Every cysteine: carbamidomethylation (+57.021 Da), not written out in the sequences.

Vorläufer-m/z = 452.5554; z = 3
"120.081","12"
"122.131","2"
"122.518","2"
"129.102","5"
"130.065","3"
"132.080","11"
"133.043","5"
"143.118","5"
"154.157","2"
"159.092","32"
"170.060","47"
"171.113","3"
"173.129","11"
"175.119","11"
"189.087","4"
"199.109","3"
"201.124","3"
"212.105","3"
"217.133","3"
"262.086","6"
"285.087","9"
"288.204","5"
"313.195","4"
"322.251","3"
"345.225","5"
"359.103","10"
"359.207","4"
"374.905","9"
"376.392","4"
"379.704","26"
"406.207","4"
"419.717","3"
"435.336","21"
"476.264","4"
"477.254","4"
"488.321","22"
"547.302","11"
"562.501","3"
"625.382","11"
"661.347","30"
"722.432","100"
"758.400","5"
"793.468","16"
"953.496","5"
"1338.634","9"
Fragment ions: 133.043 = C(cam) immonium; 159.092 = W immonium; 173.129 = internal-SI-CO; 175.119 = y1; 201.124 = internal-SI; 262.086 = internal-TC; 288.204 = y2; 313.195 = y5^2; 477.254 = y8^2; 488.321 = y4; 625.382 = y5; 722.432 = y6; 793.468 = y7; 953.496 = y8
Possible sequences: {"WDTCAPHSILR": "secure"}
Modifications: only the fixed ones
Molecular formula: C59H90N18O17S
Precursor mass error: -0.6 ppm
Intensity explained: 47%
Backbone bonds with an ion: 7 of 10
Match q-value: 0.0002
Neutral mass: 1354.644 Da

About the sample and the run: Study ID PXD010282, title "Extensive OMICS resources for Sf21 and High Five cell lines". Species in the dataset: Spodoptera frugiperda and Trichoplusia ni. Sample details: strain: High Five; material: cells; extract: tryptic peptides, high pH reversed-phase prefractionated; method: MaxQuant Andromeda peak list, HCD FTMS. The digesting enzyme was trypsin. Fragment m/z values are singly charged equivalents where a charge could be assigned, and as recorded otherwise.